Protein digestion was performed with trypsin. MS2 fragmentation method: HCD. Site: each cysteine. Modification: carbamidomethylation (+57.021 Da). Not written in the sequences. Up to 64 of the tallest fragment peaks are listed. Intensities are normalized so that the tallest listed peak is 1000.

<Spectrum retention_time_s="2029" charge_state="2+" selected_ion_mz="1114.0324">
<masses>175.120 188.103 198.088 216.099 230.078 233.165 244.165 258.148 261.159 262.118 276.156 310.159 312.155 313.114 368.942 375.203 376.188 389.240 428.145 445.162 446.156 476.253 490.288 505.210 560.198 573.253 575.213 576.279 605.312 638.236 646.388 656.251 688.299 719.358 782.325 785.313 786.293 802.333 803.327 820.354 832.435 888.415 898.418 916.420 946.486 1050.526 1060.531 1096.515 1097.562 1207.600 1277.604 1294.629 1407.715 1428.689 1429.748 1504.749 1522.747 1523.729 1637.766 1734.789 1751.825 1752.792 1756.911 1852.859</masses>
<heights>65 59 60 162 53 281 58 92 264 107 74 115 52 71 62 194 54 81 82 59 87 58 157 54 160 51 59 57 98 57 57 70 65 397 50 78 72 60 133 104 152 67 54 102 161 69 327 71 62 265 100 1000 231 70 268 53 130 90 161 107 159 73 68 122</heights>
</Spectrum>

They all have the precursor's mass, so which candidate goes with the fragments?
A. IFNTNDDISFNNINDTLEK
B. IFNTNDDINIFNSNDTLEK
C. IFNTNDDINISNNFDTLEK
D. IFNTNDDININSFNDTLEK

A, that is, IFNTNDDISFNNINDTLEK. The b and y ion matches total 19 for A, 15 for B, 14 for C and 15 for D.

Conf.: 99%
What each peak is:
ion	m/z
internal NT-28	188.103
internal NT-18	198.088
internal NT	216.099
internal ND	230.078
a2	233.165
y2-18	258.148
b2	261.159
internal FN	262.118
y2	276.156
b3	375.203
y3	389.240
internal TNDD	446.156
b4	476.253
y4	490.288
y5	605.312
b6-17	688.299
y6	719.358
b7-18	802.333
b7-17	803.327
b7	820.354
y7	832.435
y8	946.486
y9	1060.531
y10	1207.600
y11-17	1277.604
y11	1294.629
y12	1407.715
y13	1522.747
y14	1637.766
y15-17	1734.789
y15	1751.825
y16	1852.859